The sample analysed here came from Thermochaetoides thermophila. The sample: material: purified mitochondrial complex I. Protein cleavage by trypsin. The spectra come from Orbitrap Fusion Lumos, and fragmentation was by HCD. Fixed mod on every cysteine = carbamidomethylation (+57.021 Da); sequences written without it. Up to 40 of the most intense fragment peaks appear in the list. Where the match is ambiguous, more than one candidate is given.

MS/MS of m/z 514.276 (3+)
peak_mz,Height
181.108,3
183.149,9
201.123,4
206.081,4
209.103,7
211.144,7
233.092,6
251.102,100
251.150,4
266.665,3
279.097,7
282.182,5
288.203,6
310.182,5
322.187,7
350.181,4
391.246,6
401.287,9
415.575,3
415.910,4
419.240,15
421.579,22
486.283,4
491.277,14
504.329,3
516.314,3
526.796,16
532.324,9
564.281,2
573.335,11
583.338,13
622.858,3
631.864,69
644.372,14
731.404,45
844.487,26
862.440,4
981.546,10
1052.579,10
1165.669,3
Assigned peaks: 251.102 (a2), 631.864 (y12++), 731.404 (y7), 844.487 (y8), 421.579 (y12+++), 526.796 (y10++), 419.240 (int PLAH), 491.277 (y9++), 644.372 (y6), 583.338 (y11++), 573.335 (y5), 1052.579 (y10), 981.546 (y9), 401.287 (y3), 532.324 (int PLAHL), 183.149 (int PL-CO), 279.097 (b2), 211.144 (int PL), 322.187 (int LAH), 209.103 (int AH), 288.203 (y2), 282.182 (int PLA), 251.150 (int HL), 201.123 (int LS), 516.314 (y4), 622.858 (y12-H2O++), 181.108 (int AH-CO), 1165.669 (y11)
Peptide matches: {"DYPLAHLSAGDLLR": "almost certain, 99%"}
Mods: none
Elemental formula: C69H109N19O21
Calculated monoisotopic mass: 1539.8045 Da
From protein: Uridylate kinase (CTHT_0054350, G0SBP9)
Residues: 182-195
Residues the ladder does not order: D1-Y2, L13-R14